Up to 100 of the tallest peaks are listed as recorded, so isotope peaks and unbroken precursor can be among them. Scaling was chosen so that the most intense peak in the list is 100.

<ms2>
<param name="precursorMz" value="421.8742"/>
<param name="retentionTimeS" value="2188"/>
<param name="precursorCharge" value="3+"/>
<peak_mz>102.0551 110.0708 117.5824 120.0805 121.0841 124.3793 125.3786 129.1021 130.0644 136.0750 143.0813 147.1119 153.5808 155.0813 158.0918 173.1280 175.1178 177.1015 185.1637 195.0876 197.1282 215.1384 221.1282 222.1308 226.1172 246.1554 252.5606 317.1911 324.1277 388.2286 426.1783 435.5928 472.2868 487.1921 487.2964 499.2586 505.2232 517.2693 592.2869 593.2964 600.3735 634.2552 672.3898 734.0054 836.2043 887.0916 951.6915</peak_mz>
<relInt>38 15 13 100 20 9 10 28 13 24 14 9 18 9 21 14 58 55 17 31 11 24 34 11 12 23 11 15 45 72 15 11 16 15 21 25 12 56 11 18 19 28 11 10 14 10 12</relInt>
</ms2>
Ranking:
1) GHEYFIEAAAR 0.99
Modified residues: none
Molecular formula: C57H82N16O17
Bonds covered: 9 of 10
Species: Nitrospira moscoviensis
Precursor neutral mass: 1262.601 Da
Residues the ladder does not order: G1-H2
Annotated peaks: 102.0551 imm. E, 110.0708 imm. H, 120.0805 imm. F, 121.0841 imm. F isotope, 136.0750 imm. Y, 143.0813 internal-AA, 158.0918 y_1-17, 175.1178 y_1, 195.0876 b_2, 246.1554 y_2, 317.1911 y_3, 324.1277 b_3, 388.2286 y_4, 487.1921 b_4, 499.2586 y_5-18, 517.2693 y_5, 634.2552 b_5

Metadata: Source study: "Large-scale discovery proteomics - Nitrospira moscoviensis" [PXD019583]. The sample was sourced from Nitrospira moscoviensis. Sample details: run type: fraction series; strain: M-1; genome: NZ_CP011801.1; material: cells; medium: NOB mineral salts medium with nitrite; setting: membrane bioreactor, steady state; extract: soluble protein fraction, high pH reversed-phase fractionated; fraction: high pH fraction 8. Peptides were produced with trypsin as the protease. The mass spectrometer used for acquisition was Q Exactive.